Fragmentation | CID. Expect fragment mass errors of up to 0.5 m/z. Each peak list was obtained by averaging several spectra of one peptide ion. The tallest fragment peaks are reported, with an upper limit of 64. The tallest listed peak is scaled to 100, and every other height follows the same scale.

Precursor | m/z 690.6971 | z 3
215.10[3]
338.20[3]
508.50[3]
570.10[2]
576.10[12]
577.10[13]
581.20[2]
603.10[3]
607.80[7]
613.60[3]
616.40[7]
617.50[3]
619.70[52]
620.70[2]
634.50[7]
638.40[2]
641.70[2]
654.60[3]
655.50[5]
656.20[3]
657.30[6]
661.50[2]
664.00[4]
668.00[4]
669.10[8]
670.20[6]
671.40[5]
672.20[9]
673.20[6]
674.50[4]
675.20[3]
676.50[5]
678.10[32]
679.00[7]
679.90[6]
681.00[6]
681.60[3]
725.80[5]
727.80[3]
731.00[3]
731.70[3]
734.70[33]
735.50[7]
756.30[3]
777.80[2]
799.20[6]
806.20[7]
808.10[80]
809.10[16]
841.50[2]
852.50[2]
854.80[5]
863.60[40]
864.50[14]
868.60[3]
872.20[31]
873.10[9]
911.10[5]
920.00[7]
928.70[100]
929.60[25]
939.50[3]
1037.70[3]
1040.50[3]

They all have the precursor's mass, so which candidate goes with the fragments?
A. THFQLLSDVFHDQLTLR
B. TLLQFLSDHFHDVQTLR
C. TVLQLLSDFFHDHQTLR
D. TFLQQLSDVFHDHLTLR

B fits best.

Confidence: 99%
Fragment annotation: b2 215.10, y8(2+) 508.50, y9(2+) 577.10, y5 616.40, y5 M+1 617.50, y15(3+) 619.70, y10(2+) 634.50, y11-H2O(2+) 669.10, y11(2+) 678.10, y12(2+) 734.70, y13(2+) 808.10, b14(2+) 841.50, y7 868.60, y14(2+) 872.20, y15(2+) 928.70